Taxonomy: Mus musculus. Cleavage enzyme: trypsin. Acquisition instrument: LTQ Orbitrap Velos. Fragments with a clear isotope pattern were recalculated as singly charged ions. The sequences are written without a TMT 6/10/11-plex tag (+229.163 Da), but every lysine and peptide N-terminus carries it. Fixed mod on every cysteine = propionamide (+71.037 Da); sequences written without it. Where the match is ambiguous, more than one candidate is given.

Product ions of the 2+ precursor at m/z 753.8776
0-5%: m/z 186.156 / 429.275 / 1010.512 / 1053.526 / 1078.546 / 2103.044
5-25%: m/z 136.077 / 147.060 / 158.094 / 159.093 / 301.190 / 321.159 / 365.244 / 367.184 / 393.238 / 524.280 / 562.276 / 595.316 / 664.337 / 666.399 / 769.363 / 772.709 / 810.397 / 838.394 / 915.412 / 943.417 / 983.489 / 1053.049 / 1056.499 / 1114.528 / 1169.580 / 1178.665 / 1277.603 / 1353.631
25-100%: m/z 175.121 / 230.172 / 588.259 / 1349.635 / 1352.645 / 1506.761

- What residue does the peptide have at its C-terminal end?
  It is arginine (R).

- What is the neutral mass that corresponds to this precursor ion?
  1505.741 Da, where the mass equals 2 times (m/z − 1.00728).

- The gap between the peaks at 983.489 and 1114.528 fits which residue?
  The two peaks differ by 131.039; this matches methionine (M), residue mass 131.040.

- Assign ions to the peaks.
  175.12: y(1), 983.49: y(7), 1114.53: y(8), 393.24: b(1), 524.28: b(2), 595.32: b(3), 769.36: b(4), 943.42: b(5), 1056.50: b(6), 1169.58: b(7), 158.09: y(1)-NH3, 321.16: y(2)-NH3, 365.24: a(1), 915.41: a(5), 1506.76: precursor, 136.08: Imm-Y, 230.17: intact tag

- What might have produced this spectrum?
  1. YMACCLLYR: almost certain

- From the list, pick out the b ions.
  b1, b2, b3, b4, b5, b6 and b7.

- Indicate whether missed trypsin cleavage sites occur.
  Count: 0.

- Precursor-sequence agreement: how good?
  A theoretical m/z of 753.8771 puts the error at +0.7 ppm.

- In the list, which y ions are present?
  y1, y7 and y8.